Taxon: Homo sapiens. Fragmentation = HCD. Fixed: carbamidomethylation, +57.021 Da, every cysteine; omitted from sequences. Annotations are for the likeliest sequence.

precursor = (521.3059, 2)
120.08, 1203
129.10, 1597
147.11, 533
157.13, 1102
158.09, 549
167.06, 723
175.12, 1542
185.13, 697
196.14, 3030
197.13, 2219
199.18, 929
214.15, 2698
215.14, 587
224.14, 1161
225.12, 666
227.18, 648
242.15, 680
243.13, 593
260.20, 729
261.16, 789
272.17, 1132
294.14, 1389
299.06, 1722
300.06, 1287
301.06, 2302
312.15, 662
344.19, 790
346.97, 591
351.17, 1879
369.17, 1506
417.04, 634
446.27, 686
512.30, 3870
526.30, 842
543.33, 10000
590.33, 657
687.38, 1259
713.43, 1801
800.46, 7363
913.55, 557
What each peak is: 175.12 y1 | 446.27 y4 | 543.33 y5 | 272.17 y5 2+ | 713.43 y7 | 800.46 y8 | 913.55 y9 | 242.15 b2 | 158.09 y1-NH3 | 526.30 y5-NH3 | 224.14 b2-H2O | 225.12 b2-NH3 | 312.15 b3-NH3 | 369.17 b4-NH3 | 214.15 a2 | 512.30 parent-H2O 2+ | 157.13 AL-CO internal | 185.13 AL internal
ID: QLSGLPSALR
Estimated probability: 0.99
Elemental formula: C45H80N14O14
Share of listed intensity explained: 59%
From protein: Cell cycle control protein 50B (TMEM30B, Q3MIR4)
Residues: 132-141
Taxon: Homo sapiens
Precursor neutral mass: 1040.597 Da
Stretches of unproven order: G4-L5, S7-L9